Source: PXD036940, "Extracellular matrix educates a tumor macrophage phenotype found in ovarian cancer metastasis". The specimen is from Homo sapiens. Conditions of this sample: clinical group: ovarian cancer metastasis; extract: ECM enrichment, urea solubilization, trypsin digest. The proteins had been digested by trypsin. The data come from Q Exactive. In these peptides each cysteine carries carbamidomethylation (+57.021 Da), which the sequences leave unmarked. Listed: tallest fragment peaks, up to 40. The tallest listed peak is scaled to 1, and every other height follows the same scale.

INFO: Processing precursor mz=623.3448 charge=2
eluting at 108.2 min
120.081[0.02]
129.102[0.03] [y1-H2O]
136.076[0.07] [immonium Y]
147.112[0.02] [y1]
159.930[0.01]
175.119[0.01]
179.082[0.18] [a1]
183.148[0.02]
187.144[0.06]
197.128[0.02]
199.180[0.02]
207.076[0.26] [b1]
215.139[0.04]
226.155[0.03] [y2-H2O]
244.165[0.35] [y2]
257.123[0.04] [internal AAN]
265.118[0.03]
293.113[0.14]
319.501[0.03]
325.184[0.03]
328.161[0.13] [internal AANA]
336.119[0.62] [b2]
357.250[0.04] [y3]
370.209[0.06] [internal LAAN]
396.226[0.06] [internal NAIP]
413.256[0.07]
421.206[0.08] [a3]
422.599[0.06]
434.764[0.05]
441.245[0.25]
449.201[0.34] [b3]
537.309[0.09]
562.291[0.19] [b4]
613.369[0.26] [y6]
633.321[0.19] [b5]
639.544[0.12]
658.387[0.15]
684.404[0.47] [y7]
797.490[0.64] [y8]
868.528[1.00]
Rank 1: [Carbamyl]-YEILAANAIPK [0.90]
Chemical formula: C57H92N14O17
Monoisotopic mass: 1244.6765 Da
Matched intensity: 65%
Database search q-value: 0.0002
Measured neutral mass: 1244.675 Da
Order not shown by the fragments: A6-A8